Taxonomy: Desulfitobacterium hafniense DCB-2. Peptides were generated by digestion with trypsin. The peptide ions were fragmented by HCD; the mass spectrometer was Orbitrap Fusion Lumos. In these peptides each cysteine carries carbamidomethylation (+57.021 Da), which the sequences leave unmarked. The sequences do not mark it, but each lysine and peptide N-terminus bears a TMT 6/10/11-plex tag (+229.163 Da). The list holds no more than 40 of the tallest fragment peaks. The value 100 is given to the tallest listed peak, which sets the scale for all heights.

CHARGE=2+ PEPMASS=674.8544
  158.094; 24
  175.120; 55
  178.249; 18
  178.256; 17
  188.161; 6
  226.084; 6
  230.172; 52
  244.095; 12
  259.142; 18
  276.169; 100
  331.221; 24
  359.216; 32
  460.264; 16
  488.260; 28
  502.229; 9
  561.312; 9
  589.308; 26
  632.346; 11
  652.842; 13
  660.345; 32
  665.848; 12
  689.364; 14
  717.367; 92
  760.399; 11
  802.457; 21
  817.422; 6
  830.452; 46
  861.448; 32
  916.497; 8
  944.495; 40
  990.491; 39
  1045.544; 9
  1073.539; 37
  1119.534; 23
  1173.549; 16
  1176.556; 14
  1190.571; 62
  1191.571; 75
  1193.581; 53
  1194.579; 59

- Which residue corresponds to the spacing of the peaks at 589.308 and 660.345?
  Taking the difference yields 71.037, in agreement with alanine (A), residue mass 71.037.

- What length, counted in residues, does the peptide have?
  10 residues in total.

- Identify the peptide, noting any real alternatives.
  EETAGLNETR, probability 99%

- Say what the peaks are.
  175.12 y1, 276.17 y2, 632.35 y5, 689.36 y6, 760.40 y7, 861.45 y8, 990.49 y9, 359.22 b1, 488.26 b2, 589.31 b3, 660.35 b4, 717.37 b5, 830.45 b6, 944.50 b7, 1073.54 b8, 158.09 y1-NH3, 259.14 y2-NH3, 502.23 y4-NH3, 331.22 a1, 460.26 a2, 561.31 a3, 802.46 a6, 916.50 a7, 1045.54 a8, 665.85 precursor-H2O++, 226.08 int NE-H2O, 244.10 int NE, 230.17 whole tag

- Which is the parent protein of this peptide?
  ATP-dependent helicase/deoxyribonuclease subunit B (addB, B8FXD8), residues 452 to 461.

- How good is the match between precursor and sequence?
  The calculated m/z equals 674.8489; accordingly, the error equals +8.1 ppm.